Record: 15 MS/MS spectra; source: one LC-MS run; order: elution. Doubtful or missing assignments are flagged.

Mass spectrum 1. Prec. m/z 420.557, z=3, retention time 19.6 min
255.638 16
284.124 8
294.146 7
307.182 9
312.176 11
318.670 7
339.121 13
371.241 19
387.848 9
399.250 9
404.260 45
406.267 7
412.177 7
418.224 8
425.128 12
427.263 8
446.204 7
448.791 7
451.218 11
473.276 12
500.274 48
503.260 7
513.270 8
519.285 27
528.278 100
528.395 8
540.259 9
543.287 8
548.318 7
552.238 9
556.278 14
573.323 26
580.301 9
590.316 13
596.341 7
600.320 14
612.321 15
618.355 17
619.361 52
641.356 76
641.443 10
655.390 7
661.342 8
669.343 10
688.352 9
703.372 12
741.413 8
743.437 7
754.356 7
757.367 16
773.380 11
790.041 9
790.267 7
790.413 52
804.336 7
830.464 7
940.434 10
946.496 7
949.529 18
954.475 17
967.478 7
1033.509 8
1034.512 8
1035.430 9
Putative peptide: ILDQSEAEKAR
Match confidence: 0.90
Other candidates: n/a
Calculated mass: 1258.6517 Da | Explained intensity: 14% | Order not shown by the fragments: D3-Q4, E6-A7, E8-A10
What each peak is:
m/z 703.372: y_6
m/z 790.413: y_7
m/z 1033.509: y_9
m/z 757.367: b_7
m/z 543.287: b_10++
m/z 773.380: y_7-NH3
m/z 451.218: y_8-NH3++
m/z 540.259: b_5-NH3
m/z 1034.512: y_9 iso1

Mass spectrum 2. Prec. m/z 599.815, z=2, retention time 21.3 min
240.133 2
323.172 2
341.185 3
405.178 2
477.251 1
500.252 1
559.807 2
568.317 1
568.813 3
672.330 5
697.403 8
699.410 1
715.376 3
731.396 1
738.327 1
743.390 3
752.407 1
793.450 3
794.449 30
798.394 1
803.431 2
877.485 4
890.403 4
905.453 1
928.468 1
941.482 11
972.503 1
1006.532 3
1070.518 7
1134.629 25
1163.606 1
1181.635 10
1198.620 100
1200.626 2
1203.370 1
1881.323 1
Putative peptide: KEM[Oxidation]PPTNPIR
Match confidence: 0.90
Other candidates: n/a
Calculated mass: 1197.6176 Da | Explained intensity: 66% | Order not shown by the fragments: P5-R10
What each peak is:
m/z 697.403: y_6
m/z 794.449: y_7
m/z 941.482: y_8
m/z 1070.518: y_9
m/z 405.178: b_3
m/z 877.485: y_8-CH4SO
m/z 1006.532: y_9-CH4SO
m/z 240.133: b_2-H2O
m/z 1198.620: precursor

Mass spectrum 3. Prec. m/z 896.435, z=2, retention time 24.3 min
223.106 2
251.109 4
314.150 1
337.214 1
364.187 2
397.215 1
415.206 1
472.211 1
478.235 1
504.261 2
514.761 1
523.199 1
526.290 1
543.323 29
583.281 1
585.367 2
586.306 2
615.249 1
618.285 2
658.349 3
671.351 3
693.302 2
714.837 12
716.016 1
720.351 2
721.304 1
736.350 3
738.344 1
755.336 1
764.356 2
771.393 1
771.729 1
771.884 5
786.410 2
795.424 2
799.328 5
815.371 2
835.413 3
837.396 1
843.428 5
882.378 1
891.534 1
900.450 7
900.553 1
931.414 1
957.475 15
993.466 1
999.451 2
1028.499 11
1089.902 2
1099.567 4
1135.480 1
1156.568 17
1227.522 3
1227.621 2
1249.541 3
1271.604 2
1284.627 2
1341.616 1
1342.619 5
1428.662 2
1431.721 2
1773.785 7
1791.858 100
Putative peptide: SYLSGGAGAAGGGGADPGNKK
Match confidence: 0.99
Other candidates: n/a
Calculated mass: 1790.8547 Da | Explained intensity: 72% | Order not shown by the fragments: S1-Y2, S4-G5, G8-A9, G14-A15, P17-K21
What each peak is:
m/z 543.323: y_5
m/z 658.349: y_6
m/z 786.410: y_8
m/z 843.428: y_9
m/z 900.450: y_10
m/z 957.475: y_11
m/z 1028.499: y_12
m/z 514.761: y_12++
m/z 1156.568: y_14
m/z 1227.621: y_15
m/z 1284.627: y_16
m/z 1428.662: y_18
m/z 714.837: y_18++
m/z 771.393: y_19++
m/z 364.187: b_3
m/z 764.356: b_9
m/z 1249.541: b_16
m/z 526.290: y_5-NH3
m/z 618.285: b_7-H2O
m/z 931.414: b_12-H2O
m/z 223.106: a_2
m/z 1791.858: precursor

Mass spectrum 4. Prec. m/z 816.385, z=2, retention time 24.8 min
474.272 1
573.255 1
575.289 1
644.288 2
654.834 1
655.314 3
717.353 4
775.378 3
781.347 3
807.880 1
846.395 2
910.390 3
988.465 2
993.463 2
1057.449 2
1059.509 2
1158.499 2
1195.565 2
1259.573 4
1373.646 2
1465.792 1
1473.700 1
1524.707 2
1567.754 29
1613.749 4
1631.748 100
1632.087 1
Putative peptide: TGTITTFEHAHNM[Oxidation]R
Match confidence: 0.90
Other candidates: n/a
Calculated mass: 1630.7522 Da | Explained intensity: 73% | Order not shown by the fragments: T1-G2, T3-I4, H11-R14
What each peak is:
m/z 573.255: y_4
m/z 644.288: y_5
m/z 781.347: y_6
m/z 910.390: y_7
m/z 1057.449: y_8
m/z 1158.499: y_9
m/z 1259.573: y_10
m/z 1473.700: y_12
m/z 575.289: b_6
m/z 988.465: b_9
m/z 1059.509: b_10
m/z 717.353: y_6-CH4SO
m/z 846.395: y_7-CH4SO
m/z 993.463: y_8-CH4SO
m/z 807.880: precursor-NH3++
m/z 1631.748: precursor

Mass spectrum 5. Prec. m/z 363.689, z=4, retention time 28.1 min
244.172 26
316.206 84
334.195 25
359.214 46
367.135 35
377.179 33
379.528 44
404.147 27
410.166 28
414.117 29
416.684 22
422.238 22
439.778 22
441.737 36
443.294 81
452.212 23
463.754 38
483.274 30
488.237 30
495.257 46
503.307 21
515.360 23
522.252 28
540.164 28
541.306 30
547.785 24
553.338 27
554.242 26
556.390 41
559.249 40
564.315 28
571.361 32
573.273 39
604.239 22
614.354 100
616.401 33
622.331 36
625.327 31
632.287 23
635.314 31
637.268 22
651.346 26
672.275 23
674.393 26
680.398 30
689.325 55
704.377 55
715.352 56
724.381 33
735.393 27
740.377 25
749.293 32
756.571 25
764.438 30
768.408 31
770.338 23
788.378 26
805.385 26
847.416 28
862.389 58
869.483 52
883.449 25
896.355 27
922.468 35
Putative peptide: FKM[Oxidation]PDM[Oxidation]NIKAPK
Match confidence: 0.60
Other candidates: n/a
What each peak is:
m/z 443.294: y_4
m/z 556.390: y_5
m/z 896.355: b_7

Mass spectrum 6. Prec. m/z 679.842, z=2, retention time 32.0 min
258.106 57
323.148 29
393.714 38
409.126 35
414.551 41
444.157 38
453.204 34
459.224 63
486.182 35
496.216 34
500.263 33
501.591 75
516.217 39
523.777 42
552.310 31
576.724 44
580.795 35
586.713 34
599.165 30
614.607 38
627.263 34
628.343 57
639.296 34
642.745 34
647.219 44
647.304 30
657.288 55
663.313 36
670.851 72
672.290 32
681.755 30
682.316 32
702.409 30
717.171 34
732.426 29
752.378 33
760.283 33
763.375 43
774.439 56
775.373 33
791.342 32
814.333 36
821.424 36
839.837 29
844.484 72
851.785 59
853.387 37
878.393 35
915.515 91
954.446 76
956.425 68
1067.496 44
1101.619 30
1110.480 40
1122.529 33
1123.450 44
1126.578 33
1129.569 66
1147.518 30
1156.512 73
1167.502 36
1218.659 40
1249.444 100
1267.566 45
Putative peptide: QEGEAAALNTVQK
Match confidence: 0.90
Other candidates: n/a
Calculated mass: 1357.6838 Da | Explained intensity: 13% | Order not shown by the fragments: Q1-E2, G3-E4, L8-K13
What each peak is:
m/z 702.409: y_6
m/z 844.484: y_8
m/z 915.515: y_9
m/z 258.106: b_2
m/z 657.288: b_7
m/z 1067.496: b_11-NH3

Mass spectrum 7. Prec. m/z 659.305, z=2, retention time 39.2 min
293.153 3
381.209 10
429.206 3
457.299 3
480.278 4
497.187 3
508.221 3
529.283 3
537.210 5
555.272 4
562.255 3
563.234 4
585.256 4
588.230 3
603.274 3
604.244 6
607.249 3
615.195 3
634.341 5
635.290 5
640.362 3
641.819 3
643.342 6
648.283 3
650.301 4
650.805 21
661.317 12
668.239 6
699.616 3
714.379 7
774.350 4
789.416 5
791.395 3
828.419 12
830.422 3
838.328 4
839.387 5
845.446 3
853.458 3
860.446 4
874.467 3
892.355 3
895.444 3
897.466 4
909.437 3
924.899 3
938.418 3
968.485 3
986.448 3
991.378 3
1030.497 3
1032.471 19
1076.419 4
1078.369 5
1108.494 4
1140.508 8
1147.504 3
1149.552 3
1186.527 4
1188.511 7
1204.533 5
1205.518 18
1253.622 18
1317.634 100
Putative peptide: IGDGM[Oxidation]NAYVAYK
Match confidence: 0.99
Other candidates: n/a
Calculated mass: 1316.6071 Da | Explained intensity: 26% | Order not shown by the fragments: G4-M5, A10-K12
What each peak is:
m/z 381.209: y_3
m/z 480.278: y_4
m/z 643.342: y_5
m/z 714.379: y_6
m/z 828.419: y_7
m/z 1032.471: y_9
m/z 1147.504: y_10
m/z 1204.533: y_11
m/z 604.244: b_6
m/z 838.328: b_8
m/z 293.153: y_2-NH3
m/z 508.221: y_9-NH3++
m/z 1186.527: y_11-H2O
m/z 650.301: precursor-H2O++
m/z 650.805: precursor-NH3++

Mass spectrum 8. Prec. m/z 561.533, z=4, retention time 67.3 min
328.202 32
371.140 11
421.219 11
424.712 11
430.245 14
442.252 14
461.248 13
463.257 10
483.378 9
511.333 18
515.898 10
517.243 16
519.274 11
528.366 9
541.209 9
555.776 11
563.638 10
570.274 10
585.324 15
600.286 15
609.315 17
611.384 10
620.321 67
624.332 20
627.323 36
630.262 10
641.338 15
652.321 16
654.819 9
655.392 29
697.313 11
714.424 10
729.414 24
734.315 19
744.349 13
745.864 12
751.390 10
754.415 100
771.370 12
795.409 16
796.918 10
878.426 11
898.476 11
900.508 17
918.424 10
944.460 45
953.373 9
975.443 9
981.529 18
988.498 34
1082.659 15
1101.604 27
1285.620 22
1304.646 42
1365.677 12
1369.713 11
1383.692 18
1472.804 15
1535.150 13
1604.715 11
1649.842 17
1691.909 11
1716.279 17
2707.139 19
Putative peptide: RILQQDWSDLM[Oxidation]ADPAGVRR
Match confidence: 0.90
Other candidates: n/a
Calculated mass: 2242.1277 Da | Explained intensity: 29% | Order not shown by the fragments: R1-Q4, Q5-D6, S8-L10, M11-D13, P14-R19
What each peak is:
m/z 655.392: y_6
m/z 328.202: y_6++
m/z 988.498: y_9
m/z 652.321: y_12++
m/z 511.333: b_4
m/z 754.415: b_6
m/z 600.286: y_11-NH3++
m/z 1285.620: y_12-H2O
m/z 620.321: y_12-CH4SO++

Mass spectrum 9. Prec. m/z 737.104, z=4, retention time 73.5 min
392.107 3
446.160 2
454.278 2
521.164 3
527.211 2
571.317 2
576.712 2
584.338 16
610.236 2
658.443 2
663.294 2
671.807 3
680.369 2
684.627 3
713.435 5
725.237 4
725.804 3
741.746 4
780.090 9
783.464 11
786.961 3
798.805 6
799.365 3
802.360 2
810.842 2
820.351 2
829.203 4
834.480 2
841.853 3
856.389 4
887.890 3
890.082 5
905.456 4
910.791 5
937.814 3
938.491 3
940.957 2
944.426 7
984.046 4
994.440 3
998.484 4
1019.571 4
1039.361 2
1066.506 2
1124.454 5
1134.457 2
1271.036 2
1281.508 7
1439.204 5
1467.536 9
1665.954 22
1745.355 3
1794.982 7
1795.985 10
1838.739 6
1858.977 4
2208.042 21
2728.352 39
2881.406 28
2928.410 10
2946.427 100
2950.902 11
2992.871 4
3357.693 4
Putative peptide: AM[Oxidation]DEM[Oxidation]NGKEIEGEEIEIVLAKPPDKK
Match confidence: 0.60
Other candidates: n/a
What each peak is:
m/z 584.338: y_5
m/z 783.464: y_7
m/z 1665.954: y_15
m/z 1794.982: y_16
m/z 1134.457: b_10-NH3
m/z 1795.985: y_16 iso1

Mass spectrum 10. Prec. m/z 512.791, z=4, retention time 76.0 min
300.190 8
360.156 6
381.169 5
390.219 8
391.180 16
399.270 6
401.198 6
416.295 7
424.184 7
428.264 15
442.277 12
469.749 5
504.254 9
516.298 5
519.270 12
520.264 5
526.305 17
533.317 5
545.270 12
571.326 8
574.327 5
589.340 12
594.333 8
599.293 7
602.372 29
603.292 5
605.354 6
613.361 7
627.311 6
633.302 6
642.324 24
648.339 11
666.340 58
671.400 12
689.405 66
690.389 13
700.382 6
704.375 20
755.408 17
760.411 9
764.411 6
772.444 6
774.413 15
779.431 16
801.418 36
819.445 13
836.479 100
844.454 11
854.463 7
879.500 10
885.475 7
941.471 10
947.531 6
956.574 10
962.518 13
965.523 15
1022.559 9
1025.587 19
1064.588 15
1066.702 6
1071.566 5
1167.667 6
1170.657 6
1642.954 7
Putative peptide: TKFGKPDPIVSVIFKDEK
Match confidence: 0.99
Other candidates: n/a
Calculated mass: 2047.1354 Da | Explained intensity: 36% | Order not shown by the fragments: T1-F3, G4-D7, D16-K18
What each peak is:
m/z 391.180: y_3
m/z 519.270: y_4
m/z 666.340: y_5
m/z 779.431: y_6
m/z 390.219: y_6++
m/z 965.523: y_8
m/z 1064.588: y_9
m/z 589.340: y_10++
m/z 836.479: y_15++
m/z 774.413: b_7
m/z 1170.657: b_11
m/z 648.339: y_5-H2O
m/z 947.531: y_8-H2O
m/z 533.317: b_10-H2O++
m/z 300.190: internal IVS

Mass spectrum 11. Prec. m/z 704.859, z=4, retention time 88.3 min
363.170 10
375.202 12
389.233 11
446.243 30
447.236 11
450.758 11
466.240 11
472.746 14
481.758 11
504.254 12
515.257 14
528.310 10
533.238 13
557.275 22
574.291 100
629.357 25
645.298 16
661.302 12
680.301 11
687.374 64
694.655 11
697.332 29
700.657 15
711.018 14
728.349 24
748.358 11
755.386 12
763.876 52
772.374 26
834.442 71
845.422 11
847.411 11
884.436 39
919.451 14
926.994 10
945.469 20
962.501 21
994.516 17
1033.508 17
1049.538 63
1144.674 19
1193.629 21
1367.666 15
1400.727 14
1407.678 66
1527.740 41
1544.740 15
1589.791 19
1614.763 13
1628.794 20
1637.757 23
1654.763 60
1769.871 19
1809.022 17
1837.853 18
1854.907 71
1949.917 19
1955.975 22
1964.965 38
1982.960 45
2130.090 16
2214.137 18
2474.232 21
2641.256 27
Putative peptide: KIQASTM[Oxidation]AFKQM[Oxidation]EQISQFLQAAER
Match confidence: 0.99
Other candidates: n/a
Calculated mass: 2815.3997 Da | Explained intensity: 55% | Order not shown by the fragments: K1-S5, M7-F9, K10-E13, A22-R24
What each peak is:
m/z 375.202: y_3
m/z 446.243: y_4
m/z 574.291: y_5
m/z 687.374: y_6
m/z 834.442: y_7
m/z 962.501: y_8
m/z 481.758: y_8++
m/z 1049.538: y_9
m/z 528.310: b_5
m/z 629.357: b_6
m/z 994.516: b_9
m/z 763.876: b_13++
m/z 1654.763: b_14
m/z 884.436: b_15++
m/z 1854.907: b_16
m/z 1982.960: b_17
m/z 557.275: y_5-NH3
m/z 945.469: y_8-NH3
m/z 472.746: y_8-H2O++
m/z 1637.757: b_14-NH3
m/z 1837.853: b_16-NH3
m/z 919.451: b_16-NH3++
m/z 1964.965: b_17-H2O
m/z 533.238: internal KQM[Oxidation]E

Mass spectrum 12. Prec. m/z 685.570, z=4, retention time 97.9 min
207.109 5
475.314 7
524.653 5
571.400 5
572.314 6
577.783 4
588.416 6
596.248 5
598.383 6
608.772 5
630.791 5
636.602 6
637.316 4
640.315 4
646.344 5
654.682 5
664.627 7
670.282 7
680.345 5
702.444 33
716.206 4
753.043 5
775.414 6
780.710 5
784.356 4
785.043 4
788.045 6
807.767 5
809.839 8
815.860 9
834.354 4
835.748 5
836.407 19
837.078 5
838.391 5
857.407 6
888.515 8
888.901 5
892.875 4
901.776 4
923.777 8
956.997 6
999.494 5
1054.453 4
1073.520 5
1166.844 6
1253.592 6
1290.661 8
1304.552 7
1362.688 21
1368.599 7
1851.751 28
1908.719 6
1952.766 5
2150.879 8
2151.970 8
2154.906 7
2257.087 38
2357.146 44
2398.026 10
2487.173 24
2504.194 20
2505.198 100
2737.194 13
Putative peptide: SFFTDDDKQDHLSWEWNLSIKK
Match confidence: 0.90
Other candidates: n/a
Calculated mass: 2738.2976 Da | Explained intensity: 40% | Order not shown by the fragments: S1-F2, F3-T4, D5-L12, S13-E15, L18-K22
What each peak is:
m/z 588.416: y_5
m/z 702.444: y_6
m/z 888.515: y_7
m/z 1290.661: y_10
m/z 2257.087: y_18
m/z 753.043: y_18+++
m/z 2505.198: y_20
m/z 835.748: y_20+++
m/z 1851.751: b_15
m/z 2487.173: y_20-H2O
m/z 207.109: a_2

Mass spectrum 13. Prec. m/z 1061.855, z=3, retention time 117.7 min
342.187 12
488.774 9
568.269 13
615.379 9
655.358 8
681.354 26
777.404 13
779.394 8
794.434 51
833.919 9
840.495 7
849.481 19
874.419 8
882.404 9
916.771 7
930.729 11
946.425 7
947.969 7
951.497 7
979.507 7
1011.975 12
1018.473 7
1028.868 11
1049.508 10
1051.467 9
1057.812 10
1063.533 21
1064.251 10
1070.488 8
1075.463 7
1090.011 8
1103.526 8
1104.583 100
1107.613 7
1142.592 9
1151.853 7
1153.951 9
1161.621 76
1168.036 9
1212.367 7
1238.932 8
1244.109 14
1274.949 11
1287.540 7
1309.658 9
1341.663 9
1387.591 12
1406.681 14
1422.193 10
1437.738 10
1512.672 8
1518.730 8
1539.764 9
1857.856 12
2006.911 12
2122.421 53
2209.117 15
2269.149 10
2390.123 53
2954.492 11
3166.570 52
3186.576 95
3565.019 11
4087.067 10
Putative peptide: INNPELLGQYM[Oxidation]IDAGTEFGPGTAYGNALIK
Match confidence: 0.90
Other candidates: n/a
Calculated mass: 3182.5594 Da | Explained intensity: 39% | Order not shown by the fragments: I1-E5, G8-Q9, I12-D13, A14-T16, E17-F18, P20-T22, A23-Y24, G25-K30
What each peak is:
m/z 615.379: y_6
m/z 849.481: y_8
m/z 1104.583: y_11
m/z 1161.621: y_12
m/z 1437.738: y_14
m/z 833.919: y_17++
m/z 947.969: y_19++
m/z 2390.123: y_23
m/z 568.269: b_5
m/z 681.354: b_6
m/z 794.434: b_7
m/z 979.507: b_9
m/z 1142.592: b_10
m/z 777.404: b_7-NH3
m/z 1857.856: b_17-H2O

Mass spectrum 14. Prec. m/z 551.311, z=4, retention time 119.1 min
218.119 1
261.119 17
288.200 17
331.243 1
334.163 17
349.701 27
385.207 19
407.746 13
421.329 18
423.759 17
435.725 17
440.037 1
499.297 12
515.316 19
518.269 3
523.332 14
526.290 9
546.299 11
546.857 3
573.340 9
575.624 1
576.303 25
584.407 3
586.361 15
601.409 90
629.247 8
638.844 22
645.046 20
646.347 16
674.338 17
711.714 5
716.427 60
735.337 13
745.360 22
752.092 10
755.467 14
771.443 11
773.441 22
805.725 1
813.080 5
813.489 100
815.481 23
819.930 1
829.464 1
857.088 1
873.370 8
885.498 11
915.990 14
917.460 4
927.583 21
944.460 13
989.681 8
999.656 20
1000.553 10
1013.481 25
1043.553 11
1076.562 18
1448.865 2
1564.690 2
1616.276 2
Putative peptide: KEKLDSVIEFSIPDSLLIR
Match confidence: 0.90
Other candidates: n/a
Calculated mass: 2201.2307 Da | Explained intensity: 32% | Order not shown by the fragments: K1-S11, S15-L17, I18-R19
What each peak is:
m/z 288.200: y_2
m/z 601.409: y_5
m/z 716.427: y_6
m/z 813.489: y_7
m/z 638.844: b_11++
m/z 526.290: internal PDSLL

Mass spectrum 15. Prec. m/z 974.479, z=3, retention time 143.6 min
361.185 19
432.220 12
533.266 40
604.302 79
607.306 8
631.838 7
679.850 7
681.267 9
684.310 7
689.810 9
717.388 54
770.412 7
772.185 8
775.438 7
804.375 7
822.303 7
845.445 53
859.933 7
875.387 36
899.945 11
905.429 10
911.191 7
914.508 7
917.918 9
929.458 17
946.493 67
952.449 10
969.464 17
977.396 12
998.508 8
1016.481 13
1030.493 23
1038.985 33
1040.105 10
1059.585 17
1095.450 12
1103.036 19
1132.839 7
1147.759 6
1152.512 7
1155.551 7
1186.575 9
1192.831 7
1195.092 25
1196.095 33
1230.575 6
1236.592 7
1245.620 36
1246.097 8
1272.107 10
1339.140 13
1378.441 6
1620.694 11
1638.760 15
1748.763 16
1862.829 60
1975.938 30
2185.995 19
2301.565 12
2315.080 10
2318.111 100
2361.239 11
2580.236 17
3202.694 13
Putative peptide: SFSERFPEDGPELEEILTQLATADAR
Match confidence: 0.90
Other candidates: n/a
Calculated mass: 2920.4090 Da | Explained intensity: 65% | Order not shown by the fragments: S1-G10, P11-E12, L13-E14, D24-R26
What each peak is:
m/z 361.185: y_3
m/z 432.220: y_4
m/z 533.266: y_5
m/z 604.302: y_6
m/z 717.388: y_7
m/z 845.445: y_8
m/z 946.493: y_9
m/z 1059.585: y_10
m/z 1152.512: b_10
m/z 689.810: b_12++
m/z 1620.694: b_14
m/z 875.387: b_15++
m/z 1862.829: b_16
m/z 1975.938: b_17
m/z 1038.985: b_18++
m/z 1103.036: b_19++
m/z 2318.111: b_20
m/z 1195.092: b_21++
m/z 1245.620: b_22++
m/z 929.458: y_9-NH3
m/z 1030.493: b_18-NH3++
m/z 1186.575: b_21-NH3++
m/z 1236.592: b_22-H2O++
m/z 1272.107: b_23-H2O++

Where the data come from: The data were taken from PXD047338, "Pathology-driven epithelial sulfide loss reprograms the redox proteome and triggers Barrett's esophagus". Taxonomy: Homo sapiens. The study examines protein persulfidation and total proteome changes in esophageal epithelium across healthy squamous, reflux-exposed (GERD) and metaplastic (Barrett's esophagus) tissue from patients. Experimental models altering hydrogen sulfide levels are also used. Enzyme: trypsin. Instrument | timsTOF Pro 2.